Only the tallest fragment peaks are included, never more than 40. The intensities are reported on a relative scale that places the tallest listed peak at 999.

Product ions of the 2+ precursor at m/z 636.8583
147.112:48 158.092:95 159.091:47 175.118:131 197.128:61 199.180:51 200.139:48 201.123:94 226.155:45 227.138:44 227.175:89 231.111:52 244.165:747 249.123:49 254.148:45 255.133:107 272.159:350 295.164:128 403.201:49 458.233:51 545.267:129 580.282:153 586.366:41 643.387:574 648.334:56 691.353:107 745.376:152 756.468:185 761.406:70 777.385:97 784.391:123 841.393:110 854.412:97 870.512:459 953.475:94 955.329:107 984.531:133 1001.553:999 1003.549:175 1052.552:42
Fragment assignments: 175.118 y1, 586.366 y6, 643.387 y7, 756.468 y8, 870.512 y9, 1001.553 y10, 272.159 b2, 403.201 b3, 158.092 y1-NH3, 984.531 y10-NH3, 254.148 b2-H2O, 244.165 a2
Ranking:
1. [Carbamidomethyl]-TLMNLGGLAVAR (45%)
Precursor neutral mass: 1271.702 Da

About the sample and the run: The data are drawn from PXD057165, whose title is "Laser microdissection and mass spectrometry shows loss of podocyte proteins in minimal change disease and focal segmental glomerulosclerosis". Source organism: Homo sapiens. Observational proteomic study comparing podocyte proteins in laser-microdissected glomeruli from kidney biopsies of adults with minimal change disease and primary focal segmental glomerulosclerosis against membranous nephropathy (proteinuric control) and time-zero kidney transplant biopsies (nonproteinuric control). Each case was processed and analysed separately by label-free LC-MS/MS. Conditions of this sample: material: kidney glomeruli (laser-microdissected, FFPE biopsy); clinical group: control (time zero kidney transplant). Digestion: trypsin. The measurements were made on Q Exactive.